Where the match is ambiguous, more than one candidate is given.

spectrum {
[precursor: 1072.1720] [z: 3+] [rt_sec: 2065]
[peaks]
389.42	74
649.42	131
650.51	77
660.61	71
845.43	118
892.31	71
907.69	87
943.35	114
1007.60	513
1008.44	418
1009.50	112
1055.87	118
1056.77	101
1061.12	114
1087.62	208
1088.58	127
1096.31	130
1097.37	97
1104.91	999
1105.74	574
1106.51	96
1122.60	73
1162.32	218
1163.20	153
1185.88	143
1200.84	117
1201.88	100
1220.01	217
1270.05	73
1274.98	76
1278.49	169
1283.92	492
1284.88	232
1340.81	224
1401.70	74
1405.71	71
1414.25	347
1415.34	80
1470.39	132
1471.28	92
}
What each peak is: y6 (660.61) | y8 +NA (845.43) | y10 +NQ (1087.62) | y11 +L (1200.84) | y16++ (907.69) | y17++ +A (943.35) | y20++ +PPE (1104.91) | y21++ +D (1162.32) | y23++ +EN (1283.92) | b6 (649.42) | b8 +EN (892.31) | b13 (1401.70) | b21++ (1185.88) | b23++ +NA (1278.49) | b27++ (1470.39) | y23-H2O++ (1274.98) | b9 or y18++ (1007.60) | b19-H2O++ or y19++ (1055.87) | y10 13C (1088.58) | y11 13C (1201.88)
Best hit: STEAFIENDPPEAEELNQLNQNAAEALEK [90%]
Monoisotopic mass: 3213.4950 Da | Error: -0.2 ppm | Share of listed intensity explained: 55% | Bonds covered: 10 of 28 | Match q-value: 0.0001 | Residues the ladder does not order: S1-I6, E7-N8, P10-E12, E14-Q18, N20-Q21, N22-A23, A24-L27, E28-K29

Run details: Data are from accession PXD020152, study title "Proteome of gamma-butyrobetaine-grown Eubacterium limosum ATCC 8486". The sample under study is from Eubacterium limosum. The sample: strain: ATCC 8486; genome: CP019962.1; material: cells; treatment: gamma-butyrobetaine as growth substrate; dose: 50 mM; medium: defined anaerobic low salt medium. Digestion was done with trypsin. Acquired on Orbitrap Fusion. Low-resolution MS/MS; allow 0.5 m/z on fragment masses.